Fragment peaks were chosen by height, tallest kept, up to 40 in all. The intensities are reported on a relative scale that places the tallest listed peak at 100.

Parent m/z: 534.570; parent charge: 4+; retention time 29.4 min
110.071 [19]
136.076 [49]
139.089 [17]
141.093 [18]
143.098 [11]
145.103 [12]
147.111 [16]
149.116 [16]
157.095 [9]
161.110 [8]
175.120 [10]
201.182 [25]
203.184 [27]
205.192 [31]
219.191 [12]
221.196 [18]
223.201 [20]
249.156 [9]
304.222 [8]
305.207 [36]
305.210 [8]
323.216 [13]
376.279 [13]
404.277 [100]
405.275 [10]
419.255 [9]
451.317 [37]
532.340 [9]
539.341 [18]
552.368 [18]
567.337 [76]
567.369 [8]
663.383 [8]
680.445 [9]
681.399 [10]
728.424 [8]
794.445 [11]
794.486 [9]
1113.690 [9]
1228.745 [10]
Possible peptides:
1. [iTRAQ8plex]-VYINLDK[iTRAQ8plex]ETK[iTRAQ8plex] (99%)
PTMs: an iTRAQ 8-plex tag on the N-terminus, an iTRAQ 8-plex tag on K7 and an iTRAQ 8-plex tag on K10
Chemical formula: C76[13C]21H163N22[15N]3O27
Theoretical neutral mass: 2134.2766 Da
Explained intensity: 49%
Backbone bonds with an ion: 9 of 9
Protein: NADH dehydrogenase [ubiquinone] iron-sulfur protein 6, mitochondrial (NDUFS6, A0ABI7VNU6)
Organism: Felis catus
Residues the ladder does not order: none
Identified fragments:
y1 451.32
y2 552.37
y3 681.40
y4 1113.69
y5 1228.75
y7^2 728.42
b1 404.28
b2 567.34
b4 794.49
y3-H2O 663.38
a1 376.28
a2 539.34
Y immonium 136.08
tag ion 305.21

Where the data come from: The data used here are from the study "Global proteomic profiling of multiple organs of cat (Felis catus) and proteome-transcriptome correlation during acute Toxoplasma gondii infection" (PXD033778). Taxon: Felis catus. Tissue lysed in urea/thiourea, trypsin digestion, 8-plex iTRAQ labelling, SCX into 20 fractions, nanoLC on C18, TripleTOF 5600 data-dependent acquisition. Sample conditions: time: 7 days post-infection. Protein digestion was performed with trypsin. Recorded on TripleTOF 5600.